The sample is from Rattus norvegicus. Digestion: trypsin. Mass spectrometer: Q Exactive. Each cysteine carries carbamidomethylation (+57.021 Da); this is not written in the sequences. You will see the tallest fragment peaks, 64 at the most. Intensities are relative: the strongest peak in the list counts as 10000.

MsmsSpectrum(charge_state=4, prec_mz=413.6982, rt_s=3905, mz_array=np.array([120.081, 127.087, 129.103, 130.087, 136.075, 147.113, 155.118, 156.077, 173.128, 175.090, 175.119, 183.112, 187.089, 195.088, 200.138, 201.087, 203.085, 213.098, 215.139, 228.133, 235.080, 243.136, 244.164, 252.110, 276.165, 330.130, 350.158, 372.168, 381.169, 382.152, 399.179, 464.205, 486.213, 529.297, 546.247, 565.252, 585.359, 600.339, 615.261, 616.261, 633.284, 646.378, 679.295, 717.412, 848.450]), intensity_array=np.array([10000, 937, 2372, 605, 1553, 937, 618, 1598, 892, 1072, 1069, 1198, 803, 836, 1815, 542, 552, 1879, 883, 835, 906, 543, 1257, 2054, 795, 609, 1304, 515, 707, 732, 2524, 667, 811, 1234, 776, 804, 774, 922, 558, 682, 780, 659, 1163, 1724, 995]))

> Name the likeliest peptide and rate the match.
FNHFSLNLNTNHGH [0.99]

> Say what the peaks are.
156.077 -> y1 | 213.098 -> y2 | 350.158 -> y3 | 464.205 -> y4 | 565.252 -> y5 | 679.295 -> y6 | 399.179 -> b3 | 546.247 -> b4 | 633.284 -> b5 | 195.088 -> y2-18 | 381.169 -> b3-18 | 382.152 -> b3-17 | 615.261 -> b5-18 | 616.261 -> b5-17 | 200.138 -> int. LN-28 | 228.133 -> int. LN | 252.110 -> int. NH | 372.168 -> int. HFS | 486.213 -> int. NHFS | 120.081 -> imm. F

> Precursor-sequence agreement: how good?
The deviation from the calculated m/z of 413.6986 is -0.9 ppm.